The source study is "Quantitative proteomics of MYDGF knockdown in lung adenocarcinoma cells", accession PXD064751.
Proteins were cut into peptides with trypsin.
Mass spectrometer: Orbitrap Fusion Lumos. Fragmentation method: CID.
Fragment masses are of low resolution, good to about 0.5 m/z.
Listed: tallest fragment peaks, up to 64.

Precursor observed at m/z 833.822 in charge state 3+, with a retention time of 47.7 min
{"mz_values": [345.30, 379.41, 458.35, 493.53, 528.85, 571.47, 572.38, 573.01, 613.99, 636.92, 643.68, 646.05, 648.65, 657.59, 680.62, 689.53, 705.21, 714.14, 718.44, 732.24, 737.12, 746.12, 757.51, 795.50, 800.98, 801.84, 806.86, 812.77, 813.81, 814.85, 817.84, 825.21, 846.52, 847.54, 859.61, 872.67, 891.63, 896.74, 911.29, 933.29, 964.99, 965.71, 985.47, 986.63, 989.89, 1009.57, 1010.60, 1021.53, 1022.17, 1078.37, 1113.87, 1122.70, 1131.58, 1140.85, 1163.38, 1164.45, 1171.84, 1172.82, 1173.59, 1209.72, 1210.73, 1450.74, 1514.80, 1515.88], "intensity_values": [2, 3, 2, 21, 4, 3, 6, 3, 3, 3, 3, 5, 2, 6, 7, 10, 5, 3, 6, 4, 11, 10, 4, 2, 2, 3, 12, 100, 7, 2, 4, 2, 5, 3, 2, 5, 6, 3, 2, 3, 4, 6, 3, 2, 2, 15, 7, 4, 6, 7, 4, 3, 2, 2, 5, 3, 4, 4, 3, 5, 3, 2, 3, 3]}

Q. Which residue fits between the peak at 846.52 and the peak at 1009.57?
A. The gap is 163.05, which matches tyrosine (Y), residue mass 163.06.

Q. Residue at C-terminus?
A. R, that is, arginine.

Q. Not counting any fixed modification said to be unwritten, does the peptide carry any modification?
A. Yes, namely a TMT 6/10/11-plex tag on the N-terminus, a TMT 6/10/11-plex tag on K1 and oxidation on M8.

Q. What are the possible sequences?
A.
- (+229.16)-K(+229.16)VAIDASM(+15.99)SIYQFLIAVR	99%

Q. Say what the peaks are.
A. {"345.30": "y3", "458.35": "y4", "493.53": "b5++", "571.47": "y5", "689.53": "b9++", "718.44": "y6", "737.12": "b10-H2O++", "746.12": "b10++", "757.51": "b3", "806.86": "y14-NH3++ or y14-H2O++", "846.52": "y7", "847.54": "y7 iso1", "891.63": "b12++", "964.99": "b13++", "1009.57": "y8", "1010.60": "y8 iso1", "1021.53": "b14++", "1113.87": "b16++", "1122.70": "y9", "1163.38": "b17++", "1209.72": "y10", "1210.73": "y10 iso1", "1514.80": "y13", "1515.88": "y13 iso1"}